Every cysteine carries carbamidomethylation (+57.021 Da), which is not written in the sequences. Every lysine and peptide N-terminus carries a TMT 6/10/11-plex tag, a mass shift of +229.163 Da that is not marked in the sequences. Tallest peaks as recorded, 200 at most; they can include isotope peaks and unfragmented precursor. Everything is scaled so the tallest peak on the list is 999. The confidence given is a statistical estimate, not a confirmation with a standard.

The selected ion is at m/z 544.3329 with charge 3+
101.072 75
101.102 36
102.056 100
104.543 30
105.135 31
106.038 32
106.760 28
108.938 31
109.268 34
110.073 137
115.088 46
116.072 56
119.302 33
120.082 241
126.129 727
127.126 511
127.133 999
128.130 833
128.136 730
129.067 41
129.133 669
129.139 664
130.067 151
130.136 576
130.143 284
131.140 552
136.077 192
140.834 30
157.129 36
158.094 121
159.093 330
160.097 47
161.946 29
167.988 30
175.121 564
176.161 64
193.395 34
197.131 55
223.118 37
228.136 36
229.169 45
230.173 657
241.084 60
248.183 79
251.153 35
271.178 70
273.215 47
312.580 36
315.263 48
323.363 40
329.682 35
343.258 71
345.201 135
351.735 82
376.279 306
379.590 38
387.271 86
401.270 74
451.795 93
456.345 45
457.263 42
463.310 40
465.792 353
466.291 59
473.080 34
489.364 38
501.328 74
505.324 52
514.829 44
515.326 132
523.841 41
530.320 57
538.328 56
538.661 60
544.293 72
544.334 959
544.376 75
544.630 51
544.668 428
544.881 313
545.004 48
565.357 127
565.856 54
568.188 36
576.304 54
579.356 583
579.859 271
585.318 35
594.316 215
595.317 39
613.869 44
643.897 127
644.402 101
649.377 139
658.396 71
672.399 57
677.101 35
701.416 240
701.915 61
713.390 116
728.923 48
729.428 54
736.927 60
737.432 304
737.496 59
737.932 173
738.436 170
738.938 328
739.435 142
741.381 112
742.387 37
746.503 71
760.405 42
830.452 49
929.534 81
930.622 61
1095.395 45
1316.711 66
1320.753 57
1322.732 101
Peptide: DKVEVQWLR (confidence 0.99)
Formula: C69[13C]8H125N17[15N]2O19
Theoretical neutral mass: 1629.9608 Da
Intensity explained: 66%
Bond coverage: 8 of 8
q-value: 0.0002
Protein: Titin (Ttn, A2ASS6)
Residues: 14727-14735
Observed mass: 1629.977 Da
Residues whose order the peaks leave open: none
Marked peaks: tag reporter 127.133, prec+++ 544.334, tag reporter 128.130, tag reporter 128.136, tag reporter 126.129, tag reporter 129.133, tag reporter 129.139, cleaved tag 230.173, b6++ 579.356, tag reporter 130.136, y1 175.121, tag reporter 131.140, tag reporter 127.126, prec+++ isotope 544.668, b4++ 465.792, immonium W 159.093, tag reporter 130.143, b6++ isotope 579.859, y5 701.416, b1 345.201, b5++ 515.326, y8++ 643.897, y1-NH3 158.094, y8++ isotope 644.402, immonium E 102.056, b2++ 351.735, y7 929.534, immonium Q 101.072, b3++ 401.270, y2-NH3 271.178, prec-H2O+++ isotope 538.661, b4++ isotope 466.291, b7++ 672.399, prec-H2O+++ 538.328, prec+++ 2nd isotope 545.004, immonium W isotope 160.097, y3-NH3 457.263, y4-NH3 585.318

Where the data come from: Sample conditions: organism: Mus musculus; material: skin; treatment: vehicle (propylene glycol, ethanol, water); time: 1 week; fraction: 4. Digested with trypsin. Instrument: Q Exactive; fragmentation: HCD.